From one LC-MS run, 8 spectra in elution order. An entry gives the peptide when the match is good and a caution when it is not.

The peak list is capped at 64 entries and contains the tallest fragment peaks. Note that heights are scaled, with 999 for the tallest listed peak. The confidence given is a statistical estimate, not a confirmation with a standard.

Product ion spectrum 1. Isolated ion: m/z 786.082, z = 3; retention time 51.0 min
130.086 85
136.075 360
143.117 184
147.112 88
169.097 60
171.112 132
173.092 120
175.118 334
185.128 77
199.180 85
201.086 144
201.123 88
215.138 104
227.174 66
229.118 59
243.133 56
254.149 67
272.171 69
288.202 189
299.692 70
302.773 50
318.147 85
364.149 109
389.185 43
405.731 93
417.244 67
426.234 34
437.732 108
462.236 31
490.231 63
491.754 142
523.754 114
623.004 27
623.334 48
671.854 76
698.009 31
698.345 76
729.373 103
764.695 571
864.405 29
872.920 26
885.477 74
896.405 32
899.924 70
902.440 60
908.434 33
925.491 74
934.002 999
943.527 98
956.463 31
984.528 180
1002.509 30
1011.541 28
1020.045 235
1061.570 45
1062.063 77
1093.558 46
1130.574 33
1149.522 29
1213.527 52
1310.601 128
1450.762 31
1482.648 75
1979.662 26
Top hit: GLM(+15.99)ATPAKLN(+0.98)RQN(+0.98)QIAVDEIR 0.60; or GLM(+15.99)ATPAKLN(+0.98)RQ(+0.98)NQIAVDEIR 0.30; or GLM(+15.99)ATPAKLN(+0.98)RQNQ(+0.98)IAVDEIR 0.05
The peaks do not settle the modification site.
Neutral mass: 2355.224 Da
Matched peaks, assuming the first: {"175.118": "y1 +R", "288.202": "y2 +I", "417.244": "y3 +E", "671.854": "y11++", "729.373": "y12++ +N(+0.98)", "885.477": "y15++ +AKL", "934.002": "y16++ +P", "984.528": "y17++ +T", "1020.045": "y18++ +A", "1093.558": "y19++ +M(+15.99)", "171.112": "b2 +GL", "318.147": "b3 +M(+15.99)", "389.185": "b4 +A", "490.231": "b5 +T", "925.491": "y16-NH3++", "1061.570": "y19-CH4SO++", "254.149": "b3-CH4SO", "426.234": "b5-CH4SO", "143.117": "a2", "462.236": "a5", "169.097": "int. PA", "173.092": "int. AT", "185.128": "int. IA", "201.123": "int. LN(+0.98)-CO", "215.138": "int. EI-CO", "229.118": "int. LN(+0.98)", "243.133": "int. EI", "1062.063": "y19-CH4SO++ iso1"}

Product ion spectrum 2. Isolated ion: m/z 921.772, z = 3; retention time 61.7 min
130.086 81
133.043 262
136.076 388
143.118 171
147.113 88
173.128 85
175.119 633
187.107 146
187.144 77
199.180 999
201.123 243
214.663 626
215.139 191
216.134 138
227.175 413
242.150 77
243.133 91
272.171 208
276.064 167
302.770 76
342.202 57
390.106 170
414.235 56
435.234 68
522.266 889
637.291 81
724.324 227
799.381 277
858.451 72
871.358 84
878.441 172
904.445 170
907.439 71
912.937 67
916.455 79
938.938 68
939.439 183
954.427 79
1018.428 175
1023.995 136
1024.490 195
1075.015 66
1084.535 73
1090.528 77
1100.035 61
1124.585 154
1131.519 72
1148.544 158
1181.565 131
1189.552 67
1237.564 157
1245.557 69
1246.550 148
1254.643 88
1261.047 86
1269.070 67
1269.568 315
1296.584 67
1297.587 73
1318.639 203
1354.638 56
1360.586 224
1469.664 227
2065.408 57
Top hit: IIC(+57.02)DNTGITTVSKN(+0.98)NIFM(+15.99)SN(+0.98)SYPR 0.60; or IIC(+57.02)DNTGITTVSKNN(+0.98)IFM(+15.99)SN(+0.98)SYPR 0.35
The peaks do not settle the modification site.
Neutral mass: 2762.294 Da
Matched peaks, assuming the first: {"175.119": "y1 +R", "272.171": "y2 +P", "435.234": "y3 +Y", "522.266": "y4 +S", "637.291": "y5 +N(+0.98)", "724.324": "y6 +S", "871.358": "y7 +M(+15.99)", "1018.428": "y8 +F", "1131.519": "y9 +I", "1245.557": "y10 +N", "1360.586": "y11 +N(+0.98)", "938.938": "y16++", "1023.995": "y18++ +GI", "1269.070": "y22++", "227.175": "b2 +II", "954.427": "y8-CH4SO", "1296.584": "y11-CH4SO", "1237.564": "b22-H2O++", "199.180": "a2", "173.128": "int. TV-CO", "187.107": "int. VS", "187.144": "int. IT-CO", "201.123": "int. TV", "215.139": "int. IT", "216.134": "int. SK", "276.064": "int. C(+57.02)D", "390.106": "int. C(+57.02)DN", "133.043": "C(cam) immonium", "136.076": "Y immonium", "1024.490": "y18++ iso1", "1297.587": "y11-CH4SO iso1"}

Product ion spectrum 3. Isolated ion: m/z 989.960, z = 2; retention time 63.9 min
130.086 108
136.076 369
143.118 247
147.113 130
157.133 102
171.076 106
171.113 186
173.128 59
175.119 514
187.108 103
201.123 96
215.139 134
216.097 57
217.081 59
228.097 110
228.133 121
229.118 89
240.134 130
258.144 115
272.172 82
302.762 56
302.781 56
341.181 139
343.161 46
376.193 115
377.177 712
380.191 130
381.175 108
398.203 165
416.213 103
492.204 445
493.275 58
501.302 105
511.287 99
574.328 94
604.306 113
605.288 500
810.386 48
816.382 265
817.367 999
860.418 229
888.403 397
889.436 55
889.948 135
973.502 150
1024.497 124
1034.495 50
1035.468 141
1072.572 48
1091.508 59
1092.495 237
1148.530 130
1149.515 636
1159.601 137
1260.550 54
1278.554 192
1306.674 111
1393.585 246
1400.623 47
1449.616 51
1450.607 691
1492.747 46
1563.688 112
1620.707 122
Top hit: GLSTGLGDEGGFAPN(+0.98)LDSN(+0.98)R 0.99
Modified residues: deamidation on N15 and deamidation on N19
Chemical formula: C82H127N23O34
Calculated monoisotopic mass: 1977.8916 Da
Neutral mass: 1977.905 Da
Matched peaks: {"175.119": "y1 +R", "377.177": "y3 +SN(+0.98)", "492.204": "y4 +D", "605.288": "y5 +L", "817.367": "y7 +PN(+0.98)", "888.403": "y8 +A", "1035.468": "y9 +F", "1092.495": "y10 +G", "1149.515": "y11 +G", "1278.554": "y12 +E", "1393.585": "y13 +D", "1450.607": "y14 +G", "1563.688": "y15 +L", "1620.707": "y16 +G", "171.113": "b2 +GL", "258.144": "b3 +S", "416.213": "b5 +TG", "1091.508": "b12", "1260.550": "y12-H2O", "240.134": "b3-H2O", "341.181": "b4-H2O", "398.203": "b5-H2O", "511.287": "b6-H2O", "143.118": "a2", "173.128": "int. LS-CO", "201.123": "int. LS", "228.133": "int. GLG", "229.118": "int. N(+0.98)L", "343.161": "int. GLGD"}

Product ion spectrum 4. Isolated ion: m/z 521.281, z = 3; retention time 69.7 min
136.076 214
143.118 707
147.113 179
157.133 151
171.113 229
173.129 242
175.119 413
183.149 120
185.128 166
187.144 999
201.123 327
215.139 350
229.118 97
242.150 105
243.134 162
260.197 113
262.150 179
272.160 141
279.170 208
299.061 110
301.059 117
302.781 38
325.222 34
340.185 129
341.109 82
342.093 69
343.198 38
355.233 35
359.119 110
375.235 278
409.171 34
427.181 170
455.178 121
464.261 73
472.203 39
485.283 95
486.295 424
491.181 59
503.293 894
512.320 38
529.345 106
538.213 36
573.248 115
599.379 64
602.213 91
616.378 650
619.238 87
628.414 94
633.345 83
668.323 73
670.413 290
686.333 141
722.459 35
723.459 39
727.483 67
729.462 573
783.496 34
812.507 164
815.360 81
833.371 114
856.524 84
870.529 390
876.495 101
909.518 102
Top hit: TIQN(+0.98)DIM(+15.99)LLQLSR 0.90; or TIQ(+0.98)NDIM(+15.99)LLQLSR 0.05
The peaks do not settle the modification site.
Modified residues: deamidation on N4 and oxidation on M7
Chemical formula: C66H116N18O23S
Calculated monoisotopic mass: 1560.8181 Da
Neutral mass: 1560.821 Da
Matched peaks, assuming the first: {"175.119": "y1 +R", "262.150": "y2 +S", "375.235": "y3 +L", "503.293": "y4 +Q", "616.378": "y5 +L", "729.462": "y6 +L", "876.495": "y7 +M(+15.99)", "215.139": "b2 +TI", "343.198": "b3 +Q", "573.248": "b5 +N(+0.98)D", "686.333": "b6 +I", "833.371": "b7 +M(+15.99)", "485.283": "y4-H2O", "668.323": "b6-H2O", "815.360": "b7-H2O", "187.144": "a2", "173.129": "int. LS-CO", "201.123": "int. LS", "229.118": "int. DI", "242.150": "int. IQ", "355.233": "int. LLQ", "359.119": "int. QN(+0.98)D", "472.203": "int. IQN(+0.98)D", "491.181": "int. N(+0.98)DIM(+15.99)"}

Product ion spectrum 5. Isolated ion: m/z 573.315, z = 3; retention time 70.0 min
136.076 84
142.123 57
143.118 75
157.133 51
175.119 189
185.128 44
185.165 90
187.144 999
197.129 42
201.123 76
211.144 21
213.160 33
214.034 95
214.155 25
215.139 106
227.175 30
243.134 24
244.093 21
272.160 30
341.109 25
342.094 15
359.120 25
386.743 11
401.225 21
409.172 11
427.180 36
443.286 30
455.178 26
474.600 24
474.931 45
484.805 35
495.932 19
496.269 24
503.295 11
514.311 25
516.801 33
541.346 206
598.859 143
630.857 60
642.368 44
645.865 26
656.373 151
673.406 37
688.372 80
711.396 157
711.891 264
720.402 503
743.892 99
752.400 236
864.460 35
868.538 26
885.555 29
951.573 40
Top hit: TIQN(+0.98)DIM(+15.99)LLQLSRR 0.98
Modified residues: deamidation on N4 and oxidation on M7
Chemical formula: C72H128N22O24S
Calculated monoisotopic mass: 1716.9193 Da
Neutral mass: 1716.923 Da
Matched peaks: {"175.119": "y1 +R", "386.743": "y6++", "885.555": "y7 +L", "443.286": "y7++", "516.801": "y8++ +M(+15.99)", "630.857": "y10++ +DI", "688.372": "y11++ +N(+0.98)", "752.400": "y12++ +Q", "215.139": "b2 +TI", "401.225": "y3-NH3", "514.311": "y4-NH3", "642.368": "y5-NH3", "868.538": "y7-NH3", "484.805": "y8-CH4SO++", "598.859": "y10-CH4SO++", "656.373": "y11-CH4SO++", "720.402": "y12-CH4SO++", "743.892": "y12-NH3++", "197.129": "b2-H2O", "187.144": "a2", "201.123": "int. LS", "227.175": "int. LL", "244.093": "int. QN(+0.98)", "359.120": "int. QN(+0.98)D"}

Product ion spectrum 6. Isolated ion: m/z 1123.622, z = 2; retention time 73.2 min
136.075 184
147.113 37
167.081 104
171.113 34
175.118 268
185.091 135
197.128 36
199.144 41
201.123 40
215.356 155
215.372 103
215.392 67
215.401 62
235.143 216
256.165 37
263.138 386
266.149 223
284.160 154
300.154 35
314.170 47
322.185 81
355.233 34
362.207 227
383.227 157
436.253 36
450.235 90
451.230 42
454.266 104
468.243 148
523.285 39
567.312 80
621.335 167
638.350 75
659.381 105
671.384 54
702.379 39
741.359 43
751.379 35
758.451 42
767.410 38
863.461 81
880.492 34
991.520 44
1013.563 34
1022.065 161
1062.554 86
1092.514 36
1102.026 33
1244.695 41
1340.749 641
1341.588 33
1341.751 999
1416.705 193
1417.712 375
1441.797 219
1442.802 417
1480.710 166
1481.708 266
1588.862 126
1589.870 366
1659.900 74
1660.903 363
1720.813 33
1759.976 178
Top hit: TTPSVVAFTPSGEVLVGEVAKR picked at isotope +2 0.90
Modified residues: none
Chemical formula: C100H166N26O32
Calculated monoisotopic mass: 2243.2161 Da
Neutral mass: 2245.229 Da (M+2 peak)
Matched peaks: {"175.118": "y1 +R", "659.381": "y6", "758.451": "y7 +V", "1340.749": "y13", "1441.797": "y14 +T", "1588.862": "y15 +F", "1659.900": "y16 +A", "300.154": "b3 +TTP", "185.091": "b2-H2O", "468.243": "b5-H2O", "567.312": "b6-H2O", "638.350": "b7-H2O", "266.149": "int. PSV-H2O", "284.160": "int. PSV", "383.227": "int. PSVV", "454.266": "int. PSVVA", "1341.751": "y13 iso1", "1442.802": "y14 iso1", "1589.870": "y15 iso1", "1660.903": "y16 iso1"}

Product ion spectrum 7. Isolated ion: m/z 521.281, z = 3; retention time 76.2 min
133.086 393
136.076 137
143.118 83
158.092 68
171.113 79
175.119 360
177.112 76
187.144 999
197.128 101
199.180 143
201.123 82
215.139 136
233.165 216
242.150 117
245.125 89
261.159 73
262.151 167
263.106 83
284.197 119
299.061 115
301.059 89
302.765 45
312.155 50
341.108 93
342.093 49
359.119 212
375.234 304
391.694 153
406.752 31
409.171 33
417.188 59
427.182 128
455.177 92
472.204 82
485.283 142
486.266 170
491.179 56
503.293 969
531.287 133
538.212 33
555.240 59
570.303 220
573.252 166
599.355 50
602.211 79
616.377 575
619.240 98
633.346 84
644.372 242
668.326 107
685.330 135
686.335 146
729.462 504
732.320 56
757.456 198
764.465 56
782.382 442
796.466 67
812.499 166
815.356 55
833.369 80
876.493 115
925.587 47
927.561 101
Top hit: TIQN(+0.98)DIM(+15.99)LLQLSR 0.60; or TIQ(+0.98)NDIM(+15.99)LLQLSR 0.35
The peaks do not settle the modification site.
Neutral mass: 1560.821 Da
Matched peaks, assuming the first: {"175.119": "y1 +R", "262.151": "y2 +S", "375.234": "y3 +L", "503.293": "y4 +Q", "616.377": "y5 +L", "729.462": "y6 +L", "876.493": "y7 +M(+15.99)", "215.139": "b2 +TI", "573.252": "b5 +QN(+0.98)D", "686.335": "b6 +I", "833.369": "b7 +M(+15.99)", "158.092": "y1-NH3", "245.125": "y2-NH3", "485.283": "y4-H2O", "486.266": "y4-NH3", "599.355": "y5-NH3", "812.499": "y7-CH4SO", "925.587": "y8-CH4SO", "197.128": "b2-H2O", "555.240": "b5-H2O", "668.326": "b6-H2O", "815.356": "b7-H2O", "187.144": "a2", "201.123": "int. LS", "242.150": "int. IQ", "359.119": "int. QN(+0.98)D", "472.204": "int. IQN(+0.98)D", "491.179": "int. N(+0.98)DIM(+15.99)"}

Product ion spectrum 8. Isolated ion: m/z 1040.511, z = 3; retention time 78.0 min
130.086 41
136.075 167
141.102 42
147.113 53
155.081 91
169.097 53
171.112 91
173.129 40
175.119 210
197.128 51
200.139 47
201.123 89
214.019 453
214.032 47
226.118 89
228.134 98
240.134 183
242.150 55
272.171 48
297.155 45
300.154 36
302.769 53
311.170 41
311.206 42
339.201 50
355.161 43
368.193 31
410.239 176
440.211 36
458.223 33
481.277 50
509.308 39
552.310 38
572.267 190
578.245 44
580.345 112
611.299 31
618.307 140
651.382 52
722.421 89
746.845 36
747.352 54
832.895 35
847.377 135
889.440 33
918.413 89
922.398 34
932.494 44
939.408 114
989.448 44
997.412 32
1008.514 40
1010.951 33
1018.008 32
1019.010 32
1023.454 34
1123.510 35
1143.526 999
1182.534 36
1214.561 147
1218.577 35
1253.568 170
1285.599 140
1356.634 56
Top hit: AFEETFDVTAAAPAAVAVAAAPGAAGGDAAAEEK picked at isotope +2 0.90
Modified residues: none
Chemical formula: C136H209N35O49
Calculated monoisotopic mass: 3116.4938 Da
Neutral mass: 3118.511 Da (M+2 peak)
Matched peaks: {"147.113": "y1 +K", "618.307": "y6", "847.377": "y9 +GGD", "918.413": "y10 +A", "989.448": "y11 +A", "1143.526": "y13 +PG", "572.267": "y13++", "1214.561": "y14 +A", "1285.599": "y15 +A", "1356.634": "y16 +A", "578.245": "b5", "939.408": "b8 +FDV", "1182.534": "b11 +TAA", "1253.568": "b12 +A", "130.086": "y1-NH3", "458.223": "y4-H2O", "141.102": "int. AP-CO", "155.081": "int. PG", "169.097": "int. AP", "171.112": "int. AV", "173.129": "int. VT-CO", "201.123": "int. VT", "226.118": "int. APG", "240.134": "int. AAP", "242.150": "int. AAV", "297.155": "int. AAPG", "311.170": "int. AAAP", "339.201": "int. PAAV", "410.239": "int. PAAVA", "509.308": "int. PAAVAV"}

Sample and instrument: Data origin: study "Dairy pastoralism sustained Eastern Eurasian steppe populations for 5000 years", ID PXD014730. Recorded for this sample: organism: Homo sapiens (ancient); material: dental calculus; extract: demineralized, SP3 protein extraction. The peptides result from digestion with trypsin. MS used: Q Exactive.